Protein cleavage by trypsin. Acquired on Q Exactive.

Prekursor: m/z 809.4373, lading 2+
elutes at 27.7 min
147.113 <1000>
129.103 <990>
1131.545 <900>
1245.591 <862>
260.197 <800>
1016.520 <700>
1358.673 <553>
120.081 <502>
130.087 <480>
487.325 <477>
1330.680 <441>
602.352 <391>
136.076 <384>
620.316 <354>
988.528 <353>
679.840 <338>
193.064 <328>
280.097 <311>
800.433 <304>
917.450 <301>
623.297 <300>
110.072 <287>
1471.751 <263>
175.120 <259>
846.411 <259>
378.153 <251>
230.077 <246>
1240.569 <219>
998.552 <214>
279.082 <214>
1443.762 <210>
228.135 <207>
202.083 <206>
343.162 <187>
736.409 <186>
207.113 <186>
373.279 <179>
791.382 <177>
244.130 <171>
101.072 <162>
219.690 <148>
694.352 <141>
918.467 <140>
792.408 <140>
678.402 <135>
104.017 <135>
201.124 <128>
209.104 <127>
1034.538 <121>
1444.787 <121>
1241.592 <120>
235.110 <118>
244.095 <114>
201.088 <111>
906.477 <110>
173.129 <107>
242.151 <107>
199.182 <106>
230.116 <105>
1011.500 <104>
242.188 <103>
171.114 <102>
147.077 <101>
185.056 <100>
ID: FSTQRPEAVN[Deamidated]NLLK
Estimated confidence: firm, 99%
Calculated monoisotopic mass: 1616.8522 Da
Error: +4.8 ppm
Intensity explained: 72%
Measured neutral mass: 1616.860 Da
Stretches of unproven order: F1-S2, T3-R5, P6-E7
Fragment annotation: 147.113 (y1) | 260.197 (y2) | 373.279 (y3) | 487.325 (y4) | 602.352 (y5) | 998.552 (y9) | 235.110 (b2) | 620.316 (b5) | 846.411 (b7) | 917.450 (b8) | 1016.520 (b9) | 1131.545 (b10) | 1245.591 (b11) | 623.297 (b11^2+) | 1358.673 (b12) | 679.840 (b12^2+) | 1471.751 (b13) | 129.103 (y1-H2O) | 130.087 (y1-NH3) | 242.188 (y2-H2O) | 207.113 (a2) | 988.528 (a9) | 1330.680 (a12) | 1443.762 (a13) | 800.433 (precursor-H2O^2+) | 171.114 (AV internal) | 201.088 (EA internal) | 202.083 (N[Deamidated]N-CO internal) | 228.135 (NL internal) | 230.077 (N[Deamidated]N internal) | 230.116 (TQ internal) | 343.162 (N[Deamidated]NL internal) | 101.072 (imm Q) | 120.081 (imm F)